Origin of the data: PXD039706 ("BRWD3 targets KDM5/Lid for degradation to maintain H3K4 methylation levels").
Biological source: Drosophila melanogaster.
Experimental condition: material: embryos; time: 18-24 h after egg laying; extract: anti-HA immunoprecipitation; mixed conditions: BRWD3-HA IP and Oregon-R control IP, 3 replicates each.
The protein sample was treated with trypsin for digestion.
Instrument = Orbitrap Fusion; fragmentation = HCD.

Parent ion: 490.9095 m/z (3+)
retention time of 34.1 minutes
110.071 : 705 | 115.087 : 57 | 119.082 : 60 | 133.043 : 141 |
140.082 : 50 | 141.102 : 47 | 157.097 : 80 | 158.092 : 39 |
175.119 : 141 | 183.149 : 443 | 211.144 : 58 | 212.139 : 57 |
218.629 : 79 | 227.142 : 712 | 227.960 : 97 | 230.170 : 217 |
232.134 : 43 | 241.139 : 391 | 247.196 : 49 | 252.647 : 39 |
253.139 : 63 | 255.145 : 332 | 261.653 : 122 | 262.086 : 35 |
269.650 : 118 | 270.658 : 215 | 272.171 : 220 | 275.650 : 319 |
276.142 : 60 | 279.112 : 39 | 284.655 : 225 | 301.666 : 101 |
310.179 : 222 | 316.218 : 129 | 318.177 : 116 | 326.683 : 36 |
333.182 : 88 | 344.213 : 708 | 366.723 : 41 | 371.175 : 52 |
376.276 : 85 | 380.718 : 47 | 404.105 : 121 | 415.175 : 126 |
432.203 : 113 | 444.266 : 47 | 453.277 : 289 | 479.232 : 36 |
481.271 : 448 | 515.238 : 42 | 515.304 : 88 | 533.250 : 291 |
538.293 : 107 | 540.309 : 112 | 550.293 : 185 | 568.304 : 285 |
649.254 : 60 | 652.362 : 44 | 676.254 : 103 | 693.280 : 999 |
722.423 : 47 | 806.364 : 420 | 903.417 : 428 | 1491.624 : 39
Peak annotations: y1+ +R at 175.119 | y2+ +P at 272.171 | y3+ +C(cam) at 432.203 | y4+ +T at 533.250 | y5+ +C(cam) at 693.280 | y6+ +I at 806.364 | y7+ +P at 903.417 | b1+ +(tmt)-N at 344.213 | b2+ +H at 481.271 | b2++ at 241.139 | b3+ +S at 568.304 | b3++ at 284.655 | b4++ +P at 333.182 | y1-NH3+ at 158.092 | y2-NH3+ at 255.145 | y3-NH3+ at 415.175 | y4-H2O+ at 515.238 | y5-NH3+ at 676.254 | b2-H2O++ at 232.134 | b3-H2O+ at 550.293 | b3-H2O++ at 275.650 | b3-NH3++ at 276.142 | b5-H2O++ at 380.718 | a1+ at 316.218 | a2+ at 453.277 | a3+ at 540.309 | int PI-CO at 183.149 | int PI at 211.144 | int C(cam)T at 262.086 | int PIC(cam) at 371.175 | immonium H at 110.071 | immonium C(cam) at 133.043 | intact tag at 230.170
Leading candidate: (tmt)-NHSPIC(cam)TC(cam)PR [almost certain, 99%]
Molecular formula: C57[13C]4H100N19[15N]O18S2
Error: -0.3 ppm
Species: Drosophila melanogaster
Measured neutral mass: 1469.707 Da